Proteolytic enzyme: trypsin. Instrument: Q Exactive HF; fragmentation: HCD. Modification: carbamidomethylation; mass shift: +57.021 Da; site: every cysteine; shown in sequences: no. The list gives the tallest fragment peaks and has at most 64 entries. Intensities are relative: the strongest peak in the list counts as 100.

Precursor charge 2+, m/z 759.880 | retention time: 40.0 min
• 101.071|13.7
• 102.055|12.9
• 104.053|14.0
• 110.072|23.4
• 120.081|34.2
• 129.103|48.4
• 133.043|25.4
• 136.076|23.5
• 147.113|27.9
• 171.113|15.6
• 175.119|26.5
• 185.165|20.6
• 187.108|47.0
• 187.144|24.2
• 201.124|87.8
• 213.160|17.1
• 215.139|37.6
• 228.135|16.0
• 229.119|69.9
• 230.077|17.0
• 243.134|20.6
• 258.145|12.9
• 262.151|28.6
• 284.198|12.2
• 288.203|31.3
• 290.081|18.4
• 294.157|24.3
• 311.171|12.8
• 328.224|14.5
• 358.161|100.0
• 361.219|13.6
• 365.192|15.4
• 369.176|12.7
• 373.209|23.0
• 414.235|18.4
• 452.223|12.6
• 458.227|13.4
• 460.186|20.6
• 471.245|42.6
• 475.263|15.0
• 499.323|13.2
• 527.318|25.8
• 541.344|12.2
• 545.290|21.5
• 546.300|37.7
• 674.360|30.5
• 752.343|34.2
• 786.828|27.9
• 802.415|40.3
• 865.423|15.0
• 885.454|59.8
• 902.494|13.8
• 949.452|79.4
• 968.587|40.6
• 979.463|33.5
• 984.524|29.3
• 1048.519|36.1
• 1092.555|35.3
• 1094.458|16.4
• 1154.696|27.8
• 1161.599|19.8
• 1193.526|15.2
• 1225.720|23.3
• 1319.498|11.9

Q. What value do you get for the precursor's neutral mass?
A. A neutral mass of 1517.745 Da follows from (m/z − 1.00728) × 2.

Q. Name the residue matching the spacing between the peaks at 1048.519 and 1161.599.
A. Subtraction gives 113.080, which matches the residue mass of leucine or isoleucine (L/I) (113.084).

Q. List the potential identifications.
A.
1. DIELVM[Oxidation]QQANVSR 0.90

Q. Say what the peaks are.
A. imm Q 101.071, imm E 102.055, imm M 104.053, y1 175.119, a2 201.124, b2 229.119, y2 262.151, b3 358.161, y3 361.219, b4 471.245, y4 475.263, y5 546.300, y6 674.360, y7 802.415, y8-CH4SO 885.454, y8 949.452, y9-CH4SO 984.524, y9 1048.519, y10 1161.599